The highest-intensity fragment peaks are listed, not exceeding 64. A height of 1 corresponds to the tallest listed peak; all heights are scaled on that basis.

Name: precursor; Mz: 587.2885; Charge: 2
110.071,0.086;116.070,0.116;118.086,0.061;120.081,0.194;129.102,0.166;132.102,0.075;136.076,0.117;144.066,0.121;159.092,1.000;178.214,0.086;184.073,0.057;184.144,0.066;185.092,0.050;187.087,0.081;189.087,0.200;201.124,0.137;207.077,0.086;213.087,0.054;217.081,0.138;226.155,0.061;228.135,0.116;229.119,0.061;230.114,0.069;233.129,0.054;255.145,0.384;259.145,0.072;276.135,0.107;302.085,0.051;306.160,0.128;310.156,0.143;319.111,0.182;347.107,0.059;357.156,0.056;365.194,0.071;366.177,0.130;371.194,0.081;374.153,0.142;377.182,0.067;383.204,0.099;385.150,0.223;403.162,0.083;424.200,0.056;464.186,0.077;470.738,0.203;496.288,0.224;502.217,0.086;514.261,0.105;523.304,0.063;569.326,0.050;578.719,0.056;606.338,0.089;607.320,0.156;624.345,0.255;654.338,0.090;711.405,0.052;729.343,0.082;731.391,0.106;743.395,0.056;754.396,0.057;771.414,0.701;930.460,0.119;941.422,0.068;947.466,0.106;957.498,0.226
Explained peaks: 110.071 immonium H; 118.086 y1; 120.081 immonium F; 159.092 immonium W; 189.087 a2; 217.081 b2; 255.145 y2; 276.135 FQ internal; 365.194 y3-H2O; 366.177 y3-NH3; 383.204 y3; 385.150 b3-H2O; 403.162 b3; 470.738 y7-NH3++; 496.288 y4; 607.320 y5-NH3; 624.345 y5; 771.414 y6; 957.498 y7
Best hit: DTWFQLQHV
Confidence: 0.99
Calculated monoisotopic mass: 1172.5615 Da | Mass error: +0.8 ppm | Cleavages seen: 7 of 8 | Protein match: Ras GTPase-activating protein 3 (RASA3, Q14644) | Position in protein: 109-117 | Protein's organism: Homo sapiens | Neutral mass: 1172.562 Da | Residues whose order the peaks leave open: D1-T2

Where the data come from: The sample material stems from Homo sapiens. Undigested sample; no protease applied. Acquisition details: instrument Orbitrap Fusion Lumos, fragmentation HCD.